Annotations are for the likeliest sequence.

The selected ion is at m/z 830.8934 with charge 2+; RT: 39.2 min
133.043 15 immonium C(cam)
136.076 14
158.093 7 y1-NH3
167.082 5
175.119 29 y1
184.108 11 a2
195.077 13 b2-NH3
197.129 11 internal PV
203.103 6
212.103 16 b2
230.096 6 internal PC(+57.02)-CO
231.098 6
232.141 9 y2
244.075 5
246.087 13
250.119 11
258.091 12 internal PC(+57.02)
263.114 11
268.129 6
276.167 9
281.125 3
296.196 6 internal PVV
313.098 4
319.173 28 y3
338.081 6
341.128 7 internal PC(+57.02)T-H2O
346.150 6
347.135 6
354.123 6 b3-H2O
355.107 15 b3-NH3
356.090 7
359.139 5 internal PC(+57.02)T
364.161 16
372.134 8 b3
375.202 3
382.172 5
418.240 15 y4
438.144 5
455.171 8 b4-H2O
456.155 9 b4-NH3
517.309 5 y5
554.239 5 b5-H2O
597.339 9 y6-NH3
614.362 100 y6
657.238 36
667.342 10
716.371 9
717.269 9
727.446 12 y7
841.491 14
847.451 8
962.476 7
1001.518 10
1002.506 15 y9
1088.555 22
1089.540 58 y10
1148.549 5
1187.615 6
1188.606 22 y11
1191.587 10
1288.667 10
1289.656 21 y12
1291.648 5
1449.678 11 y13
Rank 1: NPC(+57.02)TVSC(+57.02)N(+0.98)IPVVSGR [likely, 75%]; else something else [unlikely, 25%]

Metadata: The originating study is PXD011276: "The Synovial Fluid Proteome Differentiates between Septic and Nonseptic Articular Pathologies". The specimen is from Equus caballus. Experimental condition: material: synovial fluid; health: healthy; collection: post mortem, abattoir; extract: ProteoMiner low-abundance protein enrichment, on-bead tryptic digest. Peptides were produced with trypsin as the protease. Acquisition instrument: Q Exactive.